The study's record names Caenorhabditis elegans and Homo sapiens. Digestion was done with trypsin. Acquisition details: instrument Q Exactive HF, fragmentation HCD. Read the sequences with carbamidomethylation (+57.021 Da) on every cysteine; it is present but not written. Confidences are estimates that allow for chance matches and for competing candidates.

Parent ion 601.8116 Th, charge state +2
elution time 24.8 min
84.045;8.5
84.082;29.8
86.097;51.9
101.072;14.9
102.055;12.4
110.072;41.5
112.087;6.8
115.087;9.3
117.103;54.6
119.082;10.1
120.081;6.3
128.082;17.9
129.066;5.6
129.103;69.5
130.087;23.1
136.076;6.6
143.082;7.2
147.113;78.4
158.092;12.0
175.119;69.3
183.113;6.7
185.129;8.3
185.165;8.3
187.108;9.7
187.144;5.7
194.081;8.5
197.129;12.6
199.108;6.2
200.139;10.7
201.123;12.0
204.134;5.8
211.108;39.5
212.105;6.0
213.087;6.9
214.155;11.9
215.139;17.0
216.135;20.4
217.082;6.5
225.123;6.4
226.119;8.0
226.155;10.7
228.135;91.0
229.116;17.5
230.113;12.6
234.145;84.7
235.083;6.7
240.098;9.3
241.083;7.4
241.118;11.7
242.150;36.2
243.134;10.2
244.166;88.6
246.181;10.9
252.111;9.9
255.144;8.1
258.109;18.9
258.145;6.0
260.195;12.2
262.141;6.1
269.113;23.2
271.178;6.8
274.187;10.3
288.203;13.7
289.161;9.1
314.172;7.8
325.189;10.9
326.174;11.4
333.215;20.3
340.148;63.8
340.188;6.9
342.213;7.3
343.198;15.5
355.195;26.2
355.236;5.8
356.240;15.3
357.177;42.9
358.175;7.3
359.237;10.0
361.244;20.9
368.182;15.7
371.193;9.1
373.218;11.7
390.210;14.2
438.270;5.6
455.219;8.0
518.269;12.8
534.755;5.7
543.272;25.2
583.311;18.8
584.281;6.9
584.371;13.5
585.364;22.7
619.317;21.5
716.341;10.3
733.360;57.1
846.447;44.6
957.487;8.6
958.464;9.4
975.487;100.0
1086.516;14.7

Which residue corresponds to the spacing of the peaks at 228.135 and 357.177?
Between the peaks lies a gap of 129.042, matching glutamate (E), for which the residue mass is 129.043.

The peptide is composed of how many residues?
Residues: 10.

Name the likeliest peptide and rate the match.
VQEINTQTNR (prob. 0.99)

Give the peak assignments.
y1 (175.12), y2 (289.16), y3 (390.21), y4 (518.27), y5 (619.32), y6 (733.36), y7 (846.45), y8 (975.49), b2 (228.14), b3 (357.18), y1-NH3 (158.09), y6-H2O++ (358.18), y8-NH3 (958.46), y9-NH3 (1086.52), y9-H2O++ (543.27), b2-NH3 (211.11), b3-NH3 (340.15), a2 (200.14), QEI internal (371.19), Imm-E-H2O (84.05), Imm-L/I (86.10), Imm-Q (101.07), Imm-E (102.06), Imm-R-NH3 (112.09)

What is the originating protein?
Intermediate filament protein ifa-3 (ifa-3, Q21065, Caenorhabditis elegans), residues 308 to 317.